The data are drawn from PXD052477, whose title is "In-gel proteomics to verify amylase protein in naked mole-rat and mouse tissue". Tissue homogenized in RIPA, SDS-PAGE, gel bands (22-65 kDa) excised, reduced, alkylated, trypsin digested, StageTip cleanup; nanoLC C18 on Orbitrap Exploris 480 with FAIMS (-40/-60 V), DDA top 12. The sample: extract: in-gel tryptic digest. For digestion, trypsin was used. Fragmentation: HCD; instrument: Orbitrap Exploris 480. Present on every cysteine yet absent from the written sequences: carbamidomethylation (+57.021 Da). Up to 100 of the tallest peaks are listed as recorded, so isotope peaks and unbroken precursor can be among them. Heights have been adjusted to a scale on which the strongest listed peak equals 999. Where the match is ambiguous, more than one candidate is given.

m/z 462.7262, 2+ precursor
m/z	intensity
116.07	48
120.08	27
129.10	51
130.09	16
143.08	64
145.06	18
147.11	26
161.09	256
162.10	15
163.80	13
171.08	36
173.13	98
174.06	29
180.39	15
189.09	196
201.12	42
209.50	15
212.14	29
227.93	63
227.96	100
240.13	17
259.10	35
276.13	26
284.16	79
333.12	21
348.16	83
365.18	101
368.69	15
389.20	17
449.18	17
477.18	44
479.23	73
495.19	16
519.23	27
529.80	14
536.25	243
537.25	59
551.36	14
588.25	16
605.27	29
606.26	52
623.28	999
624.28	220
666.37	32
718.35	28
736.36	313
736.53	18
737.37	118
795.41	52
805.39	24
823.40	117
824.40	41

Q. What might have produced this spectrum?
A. TSISGNW(+31.99)K (confidence 90%)

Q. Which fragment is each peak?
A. 623.28 y(5); 736.36 y(6); 161.09 a(2); 536.25 y(4); 624.28 y(5) 13C; 189.09 b(2); 737.37 y(6) 13C; 823.40 y(7); 365.18 y(2); 173.13 internal-SI-CO; 348.16 y(2)-NH3; 284.16 b(3)-H2O; 479.23 y(3); 537.25 y(4) 13C; 606.26 y(5)-NH3; 129.10 y(1)-H2O; 477.18 internal-SGNW(+31.99); 201.12 internal-SI; 824.40 y(7) 13C; 171.08 b(2)-H2O; 259.10 internal-SGN; 605.27 y(5)-H2O; 718.35 y(6)-H2O; 147.11 y(1); 805.39 y(7)-H2O; 333.12 internal-NW(+31.99); 145.06 internal-SG; 389.20 b(4); 130.09 y(1)-NH3; 368.69 y(6)++; 162.10 a(2) 13C

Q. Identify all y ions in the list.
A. y1, y2, y3, y4, y5, y6 and y7.

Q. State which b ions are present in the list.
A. b2 and b4.

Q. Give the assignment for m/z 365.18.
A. The peak at m/z 365.18 comes from y(2), that is, the last 2 residues (WK), charge 1+.